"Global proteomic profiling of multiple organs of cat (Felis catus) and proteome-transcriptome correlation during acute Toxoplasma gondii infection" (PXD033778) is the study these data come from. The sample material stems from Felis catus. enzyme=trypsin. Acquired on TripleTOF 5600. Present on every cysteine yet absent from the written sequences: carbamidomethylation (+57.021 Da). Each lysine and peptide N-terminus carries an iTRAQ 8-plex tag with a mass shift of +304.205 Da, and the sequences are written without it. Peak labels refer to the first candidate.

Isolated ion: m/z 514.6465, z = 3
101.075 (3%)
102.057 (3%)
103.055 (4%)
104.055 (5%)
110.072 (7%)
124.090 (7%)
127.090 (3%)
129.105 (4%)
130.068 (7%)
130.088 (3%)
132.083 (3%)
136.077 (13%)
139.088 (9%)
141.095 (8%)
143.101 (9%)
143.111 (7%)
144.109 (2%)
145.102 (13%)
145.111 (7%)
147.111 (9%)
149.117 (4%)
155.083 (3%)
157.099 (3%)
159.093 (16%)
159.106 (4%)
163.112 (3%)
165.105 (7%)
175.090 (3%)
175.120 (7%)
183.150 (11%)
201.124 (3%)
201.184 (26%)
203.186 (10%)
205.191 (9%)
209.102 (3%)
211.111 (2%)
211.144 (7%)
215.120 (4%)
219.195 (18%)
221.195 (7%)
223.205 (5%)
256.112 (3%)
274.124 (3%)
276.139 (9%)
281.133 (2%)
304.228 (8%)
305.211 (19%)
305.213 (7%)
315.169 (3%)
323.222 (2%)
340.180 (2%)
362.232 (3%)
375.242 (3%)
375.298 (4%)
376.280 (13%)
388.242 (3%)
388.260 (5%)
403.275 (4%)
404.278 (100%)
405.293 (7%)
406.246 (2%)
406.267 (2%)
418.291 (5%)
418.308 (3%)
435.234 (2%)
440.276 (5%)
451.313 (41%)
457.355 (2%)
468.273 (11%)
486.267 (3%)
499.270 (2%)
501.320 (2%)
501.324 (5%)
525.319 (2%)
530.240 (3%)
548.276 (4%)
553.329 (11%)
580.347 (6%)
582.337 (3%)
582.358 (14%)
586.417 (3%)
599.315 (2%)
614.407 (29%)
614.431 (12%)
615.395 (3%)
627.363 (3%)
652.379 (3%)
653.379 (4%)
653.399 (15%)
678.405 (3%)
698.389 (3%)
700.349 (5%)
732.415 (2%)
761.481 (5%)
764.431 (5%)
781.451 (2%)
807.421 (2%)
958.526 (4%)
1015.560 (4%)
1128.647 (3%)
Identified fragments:
- 451.313: y1 +K
- 582.358: y2 +M
- 653.399: y3 +A
- 781.451: y4 +Q
- 404.278: b1 +V
- 501.324: b2 +P
- 614.407: b3 +L
- 761.481: b4 +F
- 764.431: y4-17
- 376.280: a1
- 586.417: a3
- 486.267: PLFQ internal
- 104.055: immonium M
- 305.211: cleaved tag
Interpretation: VPLFQAMK (99%)
PTMs: only the fixed ones | Precursor error: -5.4 ppm | Share of listed intensity explained: 36% | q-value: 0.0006